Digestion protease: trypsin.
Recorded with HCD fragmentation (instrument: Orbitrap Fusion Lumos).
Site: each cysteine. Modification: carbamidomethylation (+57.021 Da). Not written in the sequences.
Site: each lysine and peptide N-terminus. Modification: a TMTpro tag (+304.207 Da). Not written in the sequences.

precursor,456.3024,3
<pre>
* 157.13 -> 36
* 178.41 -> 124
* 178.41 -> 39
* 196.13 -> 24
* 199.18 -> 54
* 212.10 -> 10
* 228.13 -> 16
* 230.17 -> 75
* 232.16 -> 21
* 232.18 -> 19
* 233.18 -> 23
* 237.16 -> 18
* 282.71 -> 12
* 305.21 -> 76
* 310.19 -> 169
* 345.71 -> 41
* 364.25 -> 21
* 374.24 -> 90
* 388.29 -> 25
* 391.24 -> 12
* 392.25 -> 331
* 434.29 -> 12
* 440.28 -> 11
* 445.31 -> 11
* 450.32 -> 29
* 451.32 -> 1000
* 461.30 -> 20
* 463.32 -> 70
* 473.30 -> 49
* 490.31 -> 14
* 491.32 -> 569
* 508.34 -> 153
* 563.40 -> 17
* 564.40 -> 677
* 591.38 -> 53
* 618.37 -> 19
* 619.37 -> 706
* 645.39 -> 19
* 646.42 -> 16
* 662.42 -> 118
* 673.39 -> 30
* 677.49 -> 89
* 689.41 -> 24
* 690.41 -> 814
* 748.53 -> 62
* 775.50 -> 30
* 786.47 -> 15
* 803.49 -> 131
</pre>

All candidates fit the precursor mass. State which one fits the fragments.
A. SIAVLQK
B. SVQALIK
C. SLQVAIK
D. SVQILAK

Pick B, SVQALIK. In terms of matched b and y ions, the counts are 2 for A, 10 for B, 5 for C and 5 for D.

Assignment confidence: high, 99%
Identified fragments: y(1) 451.32; b(4) 690.41; b(3) 619.37; y(2) 564.40; b(2) 491.32; b(1) 392.25; b(5) 803.49; a(4) 662.42; y(3) 677.49; whole tag 305.21; a(2) 463.32; y(4) 748.53; a(3) 591.38; b(2)-H2O 473.30; a(5) 775.50; b(4)-NH3 673.39; a(1) 364.25; internal VQ 228.13; b(5)-NH3 786.47; y(2)^2+ 282.71; y(1)-NH3 434.29